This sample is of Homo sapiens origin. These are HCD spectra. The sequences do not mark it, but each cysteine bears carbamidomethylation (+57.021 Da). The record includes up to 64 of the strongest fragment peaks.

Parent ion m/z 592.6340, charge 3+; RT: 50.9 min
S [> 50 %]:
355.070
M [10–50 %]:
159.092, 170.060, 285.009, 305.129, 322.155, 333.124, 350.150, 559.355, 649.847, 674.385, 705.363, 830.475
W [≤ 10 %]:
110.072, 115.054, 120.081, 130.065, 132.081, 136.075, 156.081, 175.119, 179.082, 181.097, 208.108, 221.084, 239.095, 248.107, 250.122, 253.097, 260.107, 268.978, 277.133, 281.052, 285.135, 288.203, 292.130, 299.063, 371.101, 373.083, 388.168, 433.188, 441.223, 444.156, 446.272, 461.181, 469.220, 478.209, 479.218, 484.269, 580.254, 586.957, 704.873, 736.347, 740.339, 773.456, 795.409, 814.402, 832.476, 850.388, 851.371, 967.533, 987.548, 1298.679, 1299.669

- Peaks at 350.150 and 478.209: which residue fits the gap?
  Between the peaks lies a gap of 128.059, matching glutamine (Q), for which the residue mass is 128.059.

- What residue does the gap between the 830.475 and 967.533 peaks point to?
  A difference of 137.058 is observed; it matches histidine (H), residue mass 137.059.

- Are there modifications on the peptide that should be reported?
  No.

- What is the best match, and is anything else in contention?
  WYQPSFHGVDLSALR
ID confidence: firm, 99%

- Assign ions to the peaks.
  a2 = 322.155 | y8 = 830.475 | y13-NH3++ = 705.363 | imm. W = 159.092 | y12++ = 649.847 | y5 = 559.355 | b2 = 350.150 | y6 = 674.385 | b3-NH3 = 461.181 | imm. H = 110.072 | b3 = 478.209 | y4 = 446.272 | imm. Y = 136.075 | y1 = 175.119 | y9 = 967.533 | y13-H2O++ = 704.873 | internal-PSFH = 469.220 | y14++ = 795.409 | prec-NH3+++ = 586.957 | internal-YQ = 292.130 | y7 = 773.456 | imm. F = 120.081 | y9++ = 484.269 | y12 = 1298.679 | internal-FH = 285.135 | y2 = 288.203 | internal-FHGV = 441.223

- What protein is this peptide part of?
  Histone-arginine methyltransferase CARM1 (CARM1, Q86X55), residues 313 to 327.

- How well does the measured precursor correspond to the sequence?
  The deviation from the calculated m/z of 592.6336 is +0.6 ppm.

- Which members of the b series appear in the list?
  b2 and b3.